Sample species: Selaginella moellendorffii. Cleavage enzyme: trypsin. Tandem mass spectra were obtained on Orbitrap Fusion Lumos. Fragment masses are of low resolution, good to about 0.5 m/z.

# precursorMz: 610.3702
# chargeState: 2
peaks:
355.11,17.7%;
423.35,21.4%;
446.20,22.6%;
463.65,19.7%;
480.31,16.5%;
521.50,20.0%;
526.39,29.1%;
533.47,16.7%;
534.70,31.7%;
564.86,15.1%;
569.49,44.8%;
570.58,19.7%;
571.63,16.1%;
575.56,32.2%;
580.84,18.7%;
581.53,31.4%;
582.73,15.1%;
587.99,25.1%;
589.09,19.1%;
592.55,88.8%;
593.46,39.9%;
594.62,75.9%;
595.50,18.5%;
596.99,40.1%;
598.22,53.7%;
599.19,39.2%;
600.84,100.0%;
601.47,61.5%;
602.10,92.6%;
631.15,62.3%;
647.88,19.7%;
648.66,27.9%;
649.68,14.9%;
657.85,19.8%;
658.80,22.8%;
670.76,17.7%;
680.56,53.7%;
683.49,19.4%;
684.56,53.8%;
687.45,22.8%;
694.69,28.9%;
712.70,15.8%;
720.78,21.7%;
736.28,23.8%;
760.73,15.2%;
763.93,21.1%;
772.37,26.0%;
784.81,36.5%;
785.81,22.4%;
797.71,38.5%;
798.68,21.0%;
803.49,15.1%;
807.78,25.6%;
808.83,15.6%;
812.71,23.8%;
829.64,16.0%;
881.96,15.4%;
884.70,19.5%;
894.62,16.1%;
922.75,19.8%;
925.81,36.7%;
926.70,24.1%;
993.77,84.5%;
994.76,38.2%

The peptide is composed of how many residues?
Residue count: 11.

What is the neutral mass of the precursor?
Mass (neutral) 1218.726 Da, computed as (m/z − 1.00728) × 2.

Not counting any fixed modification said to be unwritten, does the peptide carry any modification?
No modifications to list.

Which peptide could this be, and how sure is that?
LLADLLTVYAK
Estimated probability: 98%
Competing matches: none

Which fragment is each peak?
993.77 → y9
601.47 → prec-H2O²⁺
994.76 → y9+i
581.53 → y5
526.39 → b5
694.69 → y6
807.78 → y7
922.75 → y8
480.31 → y4
808.83 → y7+i
582.73 → y5+i

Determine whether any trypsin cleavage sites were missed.
Missed sites: 0.